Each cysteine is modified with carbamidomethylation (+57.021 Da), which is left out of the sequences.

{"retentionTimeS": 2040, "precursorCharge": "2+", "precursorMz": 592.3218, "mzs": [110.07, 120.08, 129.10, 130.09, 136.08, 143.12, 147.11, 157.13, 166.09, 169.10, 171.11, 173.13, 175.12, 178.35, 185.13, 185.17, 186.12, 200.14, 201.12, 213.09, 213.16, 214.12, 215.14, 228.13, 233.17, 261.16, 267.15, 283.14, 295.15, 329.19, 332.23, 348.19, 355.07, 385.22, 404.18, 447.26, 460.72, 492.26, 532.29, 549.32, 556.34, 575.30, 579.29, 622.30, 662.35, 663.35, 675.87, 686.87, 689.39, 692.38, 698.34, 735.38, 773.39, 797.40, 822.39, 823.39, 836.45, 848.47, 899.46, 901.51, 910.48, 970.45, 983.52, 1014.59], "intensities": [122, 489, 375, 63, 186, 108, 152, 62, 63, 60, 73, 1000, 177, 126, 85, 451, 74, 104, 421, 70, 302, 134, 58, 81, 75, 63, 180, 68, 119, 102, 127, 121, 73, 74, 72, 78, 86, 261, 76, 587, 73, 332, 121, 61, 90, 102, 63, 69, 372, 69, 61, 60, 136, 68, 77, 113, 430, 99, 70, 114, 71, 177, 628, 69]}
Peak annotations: {"y1 +K": 147.11, "y3 +GK": 332.23, "y4 +D": 447.26, "y6 +IE": 689.39, "y7 +F": 836.45, "y8 +F": 983.52, "y8 2+": 492.26, "b2 +SI": 201.12, "b3 +F": 348.19, "y1-H2O": 129.10, "y1-NH3": 130.09, "a2": 173.13, "immonium F": 120.08}
First choice: SIFFIEDGKK (99%)
PTMs: none; Chemical formula: C56H86N12O16; Calculated mass: 1182.6285 Da; Share of listed intensity explained: 43%; Measured neutral mass: 1182.629 Da; Residues the ladder does not order: S1-I2, I5-E6, G8-K9

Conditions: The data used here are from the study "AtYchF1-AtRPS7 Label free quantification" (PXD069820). The specimen is from Arabidopsis thaliana. Total protein from 11-day-old whole seedlings, chloroform-methanol precipitation, urea lysis, DTT/iodoacetamide, overnight tryptic digestion, C18 desalting; label-free LC-MS/MS on an Orbitrap Fusion Lumos. Recorded for this sample: material: whole seedlings; time: 11 days old. Peptides were produced with trypsin as the protease. Fragmentation: HCD; instrument: Orbitrap Fusion Lumos.